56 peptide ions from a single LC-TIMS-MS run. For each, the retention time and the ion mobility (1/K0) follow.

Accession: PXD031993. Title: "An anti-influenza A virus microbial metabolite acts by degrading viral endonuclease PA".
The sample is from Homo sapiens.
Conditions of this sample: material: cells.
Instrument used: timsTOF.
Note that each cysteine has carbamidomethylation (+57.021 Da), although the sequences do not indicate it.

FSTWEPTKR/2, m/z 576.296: 20.4 min, 1/K0 0.933
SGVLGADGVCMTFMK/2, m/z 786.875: 62.5 min, 1/K0 1.069
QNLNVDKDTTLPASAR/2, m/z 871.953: 23.1 min, 1/K0 1.106
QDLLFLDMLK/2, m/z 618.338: 84.3 min, 1/K0 0.952
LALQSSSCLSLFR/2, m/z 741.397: 61.9 min, 1/K0 1.037
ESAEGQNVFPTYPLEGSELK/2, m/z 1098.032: 60.8 min, 1/K0 1.244
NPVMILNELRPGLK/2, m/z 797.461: 61.5 min, 1/K0 1.123
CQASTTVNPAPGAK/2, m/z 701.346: 10.1 min, 1/K0 0.975
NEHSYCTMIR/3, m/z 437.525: 15.9 min, 1/K0 0.772
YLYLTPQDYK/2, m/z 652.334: 45.8 min, 1/K0 0.970
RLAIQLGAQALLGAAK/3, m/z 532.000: 60.8 min, 1/K0 0.855
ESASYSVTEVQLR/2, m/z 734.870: 37.3 min, 1/K0 1.018
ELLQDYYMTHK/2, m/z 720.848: 37.1 min, 1/K0 1.038
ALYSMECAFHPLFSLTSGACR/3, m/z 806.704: 77.5 min, 1/K0 0.954
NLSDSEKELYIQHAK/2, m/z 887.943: 23.8 min, 1/K0 1.138
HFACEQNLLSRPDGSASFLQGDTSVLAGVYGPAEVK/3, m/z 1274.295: 69.7 min, 1/K0 1.187
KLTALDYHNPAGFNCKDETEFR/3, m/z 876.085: 35.9 min, 1/K0 1.000
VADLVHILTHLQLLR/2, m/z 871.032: 82.5 min, 1/K0 1.179
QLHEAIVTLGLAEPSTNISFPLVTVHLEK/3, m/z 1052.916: 80.4 min, 1/K0 1.121
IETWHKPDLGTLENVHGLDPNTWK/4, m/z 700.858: 57.0 min, 1/K0 0.982
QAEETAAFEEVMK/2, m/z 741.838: 44.5 min, 1/K0 1.011
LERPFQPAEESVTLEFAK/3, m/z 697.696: 54.8 min, 1/K0 0.907
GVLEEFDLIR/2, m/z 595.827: 71.9 min, 1/K0 0.915
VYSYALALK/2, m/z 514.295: 43.2 min, 1/K0 0.872
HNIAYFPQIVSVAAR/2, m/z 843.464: 58.8 min, 1/K0 1.107
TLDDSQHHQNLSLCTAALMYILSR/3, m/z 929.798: 80.7 min, 1/K0 1.037
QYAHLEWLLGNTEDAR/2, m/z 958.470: 59.3 min, 1/K0 1.167
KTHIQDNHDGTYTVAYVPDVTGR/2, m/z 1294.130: 32.0 min, 1/K0 1.331
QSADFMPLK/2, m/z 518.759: 39.2 min, 1/K0 0.860
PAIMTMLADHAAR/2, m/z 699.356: 46.3 min, 1/K0 1.068
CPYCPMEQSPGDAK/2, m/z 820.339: 20.9 min, 1/K0 1.043
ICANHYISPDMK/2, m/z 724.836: 23.4 min, 1/K0 1.019
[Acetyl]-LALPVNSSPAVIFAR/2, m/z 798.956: 88.2 min, 1/K0 1.057
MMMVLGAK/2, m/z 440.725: 38.8 min, 1/K0 0.808
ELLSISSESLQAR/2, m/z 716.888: 48.4 min, 1/K0 1.017
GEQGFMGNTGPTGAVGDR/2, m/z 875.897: 31.3 min, 1/K0 1.079
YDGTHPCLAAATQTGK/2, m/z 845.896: 17.7 min, 1/K0 1.073
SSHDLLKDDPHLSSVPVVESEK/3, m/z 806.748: 36.6 min, 1/K0 1.009
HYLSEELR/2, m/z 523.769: 17.8 min, 1/K0 0.898
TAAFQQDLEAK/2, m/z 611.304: 25.8 min, 1/K0 0.940
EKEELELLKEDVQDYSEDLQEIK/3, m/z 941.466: 73.1 min, 1/K0 1.024
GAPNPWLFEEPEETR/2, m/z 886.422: 60.2 min, 1/K0 1.114
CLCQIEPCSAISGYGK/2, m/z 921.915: 44.3 min, 1/K0 1.123
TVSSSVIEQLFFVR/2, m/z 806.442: 83.7 min, 1/K0 1.057
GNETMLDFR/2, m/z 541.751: 39.6 min, 1/K0 0.863
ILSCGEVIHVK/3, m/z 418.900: 28.4 min, 1/K0 0.790
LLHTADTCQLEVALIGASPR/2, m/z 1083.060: 60.3 min, 1/K0 1.235
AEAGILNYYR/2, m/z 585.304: 41.5 min, 1/K0 0.918
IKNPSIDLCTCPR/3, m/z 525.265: 28.6 min, 1/K0 0.824
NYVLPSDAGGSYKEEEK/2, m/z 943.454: 25.4 min, 1/K0 1.146
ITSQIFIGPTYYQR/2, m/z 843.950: 56.0 min, 1/K0 1.088
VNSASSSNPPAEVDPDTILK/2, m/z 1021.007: 46.2 min, 1/K0 1.189
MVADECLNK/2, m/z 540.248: 14.8 min, 1/K0 0.870
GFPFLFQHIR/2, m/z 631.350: 65.0 min, 1/K0 0.965
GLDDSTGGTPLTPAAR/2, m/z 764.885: 30.9 min, 1/K0 1.009
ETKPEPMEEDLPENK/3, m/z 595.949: 21.2 min, 1/K0 0.837